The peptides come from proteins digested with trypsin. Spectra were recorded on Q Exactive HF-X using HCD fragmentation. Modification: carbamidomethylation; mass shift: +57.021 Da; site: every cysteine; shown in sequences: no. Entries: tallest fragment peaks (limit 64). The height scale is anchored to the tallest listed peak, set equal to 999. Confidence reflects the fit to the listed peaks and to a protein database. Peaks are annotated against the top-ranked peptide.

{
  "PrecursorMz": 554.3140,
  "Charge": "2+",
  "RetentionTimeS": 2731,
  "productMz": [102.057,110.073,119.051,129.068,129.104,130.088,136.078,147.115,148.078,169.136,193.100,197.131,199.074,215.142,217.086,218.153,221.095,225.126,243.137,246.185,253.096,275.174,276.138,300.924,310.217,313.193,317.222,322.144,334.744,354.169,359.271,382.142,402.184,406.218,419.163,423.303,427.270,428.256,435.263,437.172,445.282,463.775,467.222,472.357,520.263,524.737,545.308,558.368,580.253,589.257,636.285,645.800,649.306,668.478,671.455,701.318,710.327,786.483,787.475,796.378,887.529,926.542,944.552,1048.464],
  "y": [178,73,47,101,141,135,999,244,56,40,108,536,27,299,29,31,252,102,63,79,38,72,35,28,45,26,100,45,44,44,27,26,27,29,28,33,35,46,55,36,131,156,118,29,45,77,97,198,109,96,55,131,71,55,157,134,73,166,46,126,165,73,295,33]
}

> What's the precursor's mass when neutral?
1106.613 Da = 2 × (m/z − 1.00728).

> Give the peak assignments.
147.115: y1; 246.185: y2; 317.222: y3; 445.282: y4; 558.368: y5; 671.455: y6; 786.483: y7; 887.529: y8; 944.552: y9; 221.095: b2; 322.144: b3; 437.172: b4; 129.104: y1-18; 130.088: y1-17; 427.270: y4-18; 428.256: y4-17; 435.263: y8-18(2+); 926.542: y9-18; 463.775: y9-18(2+); 419.163: b4-18; 193.100: a2; 545.308: prec-18(2+); 199.074: int TD-18; 217.086: int TD; 313.193: int IQA; 136.078: Imm-Y

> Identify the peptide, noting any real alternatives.
1. YGTDLIQAVK, probability 0.99
Apparently also in the isolation window: YTHYAPEEPVILVK/3 at m/z 553.64, with 359.271: y3; 402.184: b3; 472.357: y4; 636.285: b5; 668.478: y6